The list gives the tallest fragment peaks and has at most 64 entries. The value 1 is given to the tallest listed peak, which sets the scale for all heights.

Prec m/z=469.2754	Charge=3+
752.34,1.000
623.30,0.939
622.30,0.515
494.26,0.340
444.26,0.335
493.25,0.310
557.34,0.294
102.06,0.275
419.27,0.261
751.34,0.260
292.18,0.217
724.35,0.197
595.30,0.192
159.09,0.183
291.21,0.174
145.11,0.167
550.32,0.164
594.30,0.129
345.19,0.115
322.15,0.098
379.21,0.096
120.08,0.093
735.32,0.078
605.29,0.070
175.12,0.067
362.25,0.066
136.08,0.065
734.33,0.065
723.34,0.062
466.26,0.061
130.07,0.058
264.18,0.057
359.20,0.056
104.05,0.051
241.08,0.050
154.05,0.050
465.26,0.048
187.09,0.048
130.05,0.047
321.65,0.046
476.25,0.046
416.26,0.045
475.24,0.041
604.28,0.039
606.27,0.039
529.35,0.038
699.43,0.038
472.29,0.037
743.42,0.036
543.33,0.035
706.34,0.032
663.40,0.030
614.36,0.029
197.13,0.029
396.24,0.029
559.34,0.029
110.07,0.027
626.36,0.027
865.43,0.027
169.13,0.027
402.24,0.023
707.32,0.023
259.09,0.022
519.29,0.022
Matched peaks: 291.21 y1+ +K(itraq4), 362.25 y2+ +A, 419.27 y3+ +G, 550.32 y4+ +M, 663.40 y5+ +L, 345.19 b2+ +(itraq4)-AE, 444.26 b3+ +V, 557.34 b4+ +L, 743.42 b5+ +W, 402.24 y3-NH3+, 416.26 a3+, 529.35 a4+, 102.06 Imm-E, 104.05 Imm-M, 159.09 Imm-W, 145.11 whole tag
Sequence: (itraq4)-AEVLWLMGAK(itraq4) (confident)
Mods: an iTRAQ 4-plex tag on the N-terminus and an iTRAQ 4-plex tag on K10 | Elemental formula: C60[13C]6H108N14[15N]2O15S | Theoretical neutral mass: 1404.8043 Da | Precursor error: +0.1 ppm | Cleavages seen: 8 of 9 | Neutral mass: 1404.804 Da

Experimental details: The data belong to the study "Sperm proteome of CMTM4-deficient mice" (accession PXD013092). In terms of species, the sample is from Mus musculus. Experimental condition: material: sperm; itraq mix: Cmtm4 knockout and wild type. Proteins were proteolysed with trypsin. The mass spectrometer used for acquisition was Q Exactive.